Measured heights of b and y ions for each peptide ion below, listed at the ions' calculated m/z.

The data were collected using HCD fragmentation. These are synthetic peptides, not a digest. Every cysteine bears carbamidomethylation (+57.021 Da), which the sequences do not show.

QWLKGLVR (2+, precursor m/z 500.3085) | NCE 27
175.119 683 y1
315.145 316 b2
343.240 163 y6^2+
436.279 280 y7^2+
444.293 999 y4
572.388 783 y5
685.472 793 y6

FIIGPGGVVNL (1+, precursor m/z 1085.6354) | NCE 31
246.145 125 y2
261.160 269 b2
585.340 119 b6
642.361 259 b7
655.377 878 y7
712.399 999 y8
741.429 559 b8
825.483 369 y9
840.498 296 b9

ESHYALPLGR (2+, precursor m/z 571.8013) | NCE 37
175.119 350 y1
217.082 7 b2
232.140 51 y2
345.224 28 y3
354.141 354 b3
442.277 634 y4
463.764 169 y8^2+
507.280 19 y9^2+
517.204 77 b4
555.361 318 y5
588.241 74 b5
626.398 999 y6
701.325 25 b6
789.462 912 y7
926.521 38 y8
1013.553 5 y9